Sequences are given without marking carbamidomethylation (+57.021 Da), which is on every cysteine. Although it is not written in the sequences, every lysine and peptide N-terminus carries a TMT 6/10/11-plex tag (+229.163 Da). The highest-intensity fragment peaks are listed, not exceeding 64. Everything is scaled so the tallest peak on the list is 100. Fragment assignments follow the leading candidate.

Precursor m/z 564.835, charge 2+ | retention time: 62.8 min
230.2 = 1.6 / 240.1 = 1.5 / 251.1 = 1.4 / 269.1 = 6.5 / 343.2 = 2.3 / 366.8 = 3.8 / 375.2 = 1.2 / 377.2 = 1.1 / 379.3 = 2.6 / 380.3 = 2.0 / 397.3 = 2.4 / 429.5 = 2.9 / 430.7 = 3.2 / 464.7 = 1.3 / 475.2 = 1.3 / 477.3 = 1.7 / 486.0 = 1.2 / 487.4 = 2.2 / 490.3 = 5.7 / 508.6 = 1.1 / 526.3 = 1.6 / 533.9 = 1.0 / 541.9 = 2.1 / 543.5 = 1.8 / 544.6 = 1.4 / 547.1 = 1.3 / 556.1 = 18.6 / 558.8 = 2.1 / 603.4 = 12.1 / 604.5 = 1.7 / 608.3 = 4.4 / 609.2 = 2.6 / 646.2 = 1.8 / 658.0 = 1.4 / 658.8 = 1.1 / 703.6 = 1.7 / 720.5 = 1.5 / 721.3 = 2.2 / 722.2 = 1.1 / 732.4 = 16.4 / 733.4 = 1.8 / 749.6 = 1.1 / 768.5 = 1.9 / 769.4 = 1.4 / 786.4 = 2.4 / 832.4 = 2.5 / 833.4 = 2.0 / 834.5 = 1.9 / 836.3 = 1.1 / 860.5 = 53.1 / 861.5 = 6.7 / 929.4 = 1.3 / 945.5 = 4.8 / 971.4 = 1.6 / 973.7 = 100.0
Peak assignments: 269.1 [y2], 397.3 [y3], 786.4 [y6], 343.2 [b1], 490.3 [b2], 603.4 [b3], 732.4 [b4], 860.5 [b5], 973.7 [b6], 379.3 [y3-H2O], 832.4 [a5], 945.5 [a6], 556.1 [parent-H2O 2+], 604.5 [b3 isotope], 733.4 [b4 isotope], 861.5 [b5 isotope]
Candidates:
1. LFLEQIH, 99%
Modified residues: only the fixed ones | Theoretical neutral mass: 1127.6542 Da | Matched intensity: 78% | Bond coverage: 6 of 6 | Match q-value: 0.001 | Precursor neutral mass: 1127.655 Da | Peptide ends: one end was not made by the enzyme

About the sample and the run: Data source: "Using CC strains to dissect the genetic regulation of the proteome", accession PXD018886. The biological source of the sample is Mus musculus. Sample details: material: liver; strain: Collaborative Cross inbred strains (mixed); mixed: 10 Collaborative Cross mice of both sexes plus pooled reference channel. Digestion protease: trypsin. The peptide ions were fragmented by CID; the mass spectrometer was Orbitrap Fusion Lumos. Fragment m/z values are accurate only to about 0.5.